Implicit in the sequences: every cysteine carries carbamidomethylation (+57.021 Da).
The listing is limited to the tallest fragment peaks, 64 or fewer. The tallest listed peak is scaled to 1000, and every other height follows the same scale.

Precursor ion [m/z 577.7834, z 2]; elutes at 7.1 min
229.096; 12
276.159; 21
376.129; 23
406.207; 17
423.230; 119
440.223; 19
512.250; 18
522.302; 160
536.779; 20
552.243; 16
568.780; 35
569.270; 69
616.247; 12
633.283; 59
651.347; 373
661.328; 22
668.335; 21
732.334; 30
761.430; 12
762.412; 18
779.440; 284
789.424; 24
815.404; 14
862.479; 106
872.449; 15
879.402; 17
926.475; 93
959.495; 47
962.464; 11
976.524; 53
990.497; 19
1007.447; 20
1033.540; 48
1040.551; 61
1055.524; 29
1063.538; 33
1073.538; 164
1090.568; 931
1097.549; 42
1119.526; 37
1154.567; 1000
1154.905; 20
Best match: GGNM[+15.9949]KEVFTR (0.99)
Mods: oxidation on M4
Elemental formula: C48H79N15O16S
Theoretical neutral mass: 1153.5550 Da
Mass error: -2.4 ppm
Share of listed intensity explained: 63%
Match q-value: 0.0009
Species: Mus musculus
Residues the ladder does not order: G2-N3, T9-R10
Annotation: {"423.23": "y3", "522.30": "y4", "651.35": "y5", "779.44": "y6", "926.48": "y7", "1097.55": "y9", "229.10": "b3", "376.13": "b4", "732.33": "b7", "879.40": "b8", "406.21": "y3-NH3", "761.43": "y6-H2O", "762.41": "y6-NH3", "862.48": "y7-CH4SO", "976.52": "y8-CH4SO", "512.25": "y8-NH3^2", "1033.54": "y9-CH4SO", "440.22": "b5-CH4SO", "616.25": "b6-NH3", "668.34": "b7-CH4SO", "815.40": "b8-CH4SO", "568.78": "precursor-H2O^2", "569.27": "precursor-NH3^2", "1154.57": "precursor"}

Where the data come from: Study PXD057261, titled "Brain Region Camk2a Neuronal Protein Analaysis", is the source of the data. The sample is from Mus musculus. Brain tissue sonicated in urea/SDS lysis buffer, lipid and nucleic acid removal, pre-clearing, enrichment of azide-labelled proteins on DBCO agarose beads, digestion, desalting; nanoElute C18 25 cm, 32 min gradient, timsTOF Pro DDA-PASEF. The sample: extract: BONCAT-labelled protein enrichment (DBCO beads). Digest: trypsin. Spectra were acquired on timsTOF Pro.